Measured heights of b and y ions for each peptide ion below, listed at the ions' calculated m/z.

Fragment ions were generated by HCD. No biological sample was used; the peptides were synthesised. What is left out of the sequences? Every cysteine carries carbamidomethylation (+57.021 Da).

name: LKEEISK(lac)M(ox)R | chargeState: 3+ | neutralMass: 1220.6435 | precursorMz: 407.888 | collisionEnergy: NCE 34
175.119|1.00 [y1]
242.186|0.29 [b2]
261.639|0.11 [y3++]
305.155|0.12 [y4++]
322.154|0.54 [y2]
371.229|0.20 [b3]
500.271|0.37 [b4]
522.270|0.43 [y3]
609.302|0.61 [y4]
613.356|0.08 [b5]
722.387|0.07 [y5]
851.429|0.08 [y6]
//

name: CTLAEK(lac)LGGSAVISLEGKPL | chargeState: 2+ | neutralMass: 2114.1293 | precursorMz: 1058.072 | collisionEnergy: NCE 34
229.155|1.00 [y2]
357.250|0.11 [y3]
414.271|0.22 [y4]
543.314|0.12 [y5]
656.398|0.06 [y6]
743.430|0.27 [y7]
856.514|0.10 [y8]
945.471|0.06 [b8]
955.582|0.05 [y9]
1113.651|0.11 [y11]
1227.694|0.22 [y13]
1340.778|0.10 [y14]
1540.895|0.04 [y15]
1740.974|0.04 [y17]
//

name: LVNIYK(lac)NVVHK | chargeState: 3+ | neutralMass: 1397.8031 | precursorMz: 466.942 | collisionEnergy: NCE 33
147.113|0.31 [y1]
213.160|0.55 [b2]
284.172|0.61 [y2]
327.203|0.23 [b3]
383.240|0.34 [y3]
398.737|0.05 [y6++]
480.269|0.27 [y7++]
482.309|0.15 [y4]
536.811|0.10 [y8++]
593.833|0.12 [y9++]
596.352|0.41 [y5]
796.468|0.50 [y6]
959.531|1.00 [y7]
1072.615|0.10 [y8]
//

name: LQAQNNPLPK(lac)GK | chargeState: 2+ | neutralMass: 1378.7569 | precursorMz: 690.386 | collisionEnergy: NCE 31
147.113|0.06 [y1]
204.134|0.21 [y2]
242.150|0.56 [b2]
313.187|0.12 [b3]
356.224|0.02 [y6++]
404.250|0.10 [y3]
413.245|0.01 [y7++]
441.246|0.02 [b4]
470.267|0.01 [y8++]
501.303|1.00 [y4]
555.289|0.04 [b5]
614.387|0.07 [y5]
669.331|0.02 [b6]
711.440|0.42 [y6]
766.384|0.02 [b7]
825.483|0.09 [y7]
879.468|0.01 [b8]
939.526|0.15 [y8]
976.521|0.01 [b9]
1067.584|0.05 [y9]
1138.621|0.21 [y10]
1176.637|0.01 [b10]
//

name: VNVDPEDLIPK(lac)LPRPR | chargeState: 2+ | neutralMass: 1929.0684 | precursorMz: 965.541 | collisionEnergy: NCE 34
175.119|0.21 [y1]
214.119|0.21 [b2]
272.172|0.08 [y2]
313.187|0.03 [b3]
428.214|0.07 [b4]
525.326|0.09 [y4]
581.377|0.22 [y9++]
638.410|0.03 [y5]
638.890|0.08 [y10++]
751.938|1.00 [y12++]
769.336|0.03 [b7]
882.420|0.07 [b8]
935.578|0.43 [y7]
1048.663|0.04 [y8]
1161.747|0.10 [y9]
1502.869|0.06 [y12]
//

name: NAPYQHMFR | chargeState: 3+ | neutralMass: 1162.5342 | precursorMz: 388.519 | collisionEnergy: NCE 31
175.119|1.00 [y1]
186.087|0.12 [b2]
227.118|0.04 [y3++]
283.140|0.19 [b3]
295.647|0.05 [y4++]
322.187|0.07 [y2]
359.676|0.02 [y5++]
441.208|0.14 [y6++]
446.203|0.07 [b4]
453.228|0.10 [y3]
489.734|0.33 [y7++]
525.253|0.02 [y8++]
590.287|0.23 [y4]
718.345|0.19 [y5]
881.409|0.06 [y6]
//

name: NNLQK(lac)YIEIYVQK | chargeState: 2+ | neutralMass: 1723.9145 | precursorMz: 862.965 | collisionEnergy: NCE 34
147.113|0.18 [y1]
229.093|1.00 [b2]
275.171|0.28 [y2]
342.177|0.59 [b3]
374.240|0.26 [y3]
470.236|0.07 [b4]
537.303|0.43 [y4]
650.387|0.21 [y5]
670.352|0.09 [b5]
779.430|0.20 [y6]
833.415|0.05 [b6]
892.514|0.21 [y7]
1055.577|0.31 [y8]
1075.542|0.03 [b8]
1255.693|0.19 [y9]
1383.752|0.07 [y10]
//

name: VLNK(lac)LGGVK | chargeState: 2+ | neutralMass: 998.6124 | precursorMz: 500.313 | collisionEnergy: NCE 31
147.113|0.48 [y1]
213.160|0.35 [b2]
246.181|0.01 [y2]
303.203|0.05 [y3]
327.203|0.06 [b3]
360.224|0.26 [y4]
394.237|0.09 [y7++]
450.779|0.06 [y8++]
473.308|0.30 [y5]
527.319|0.05 [b4]
640.403|0.01 [b5]
673.424|0.22 [y6]
754.446|0.02 [b7]
787.467|1.00 [y7]
853.514|0.01 [b8]
900.551|0.25 [y8]
//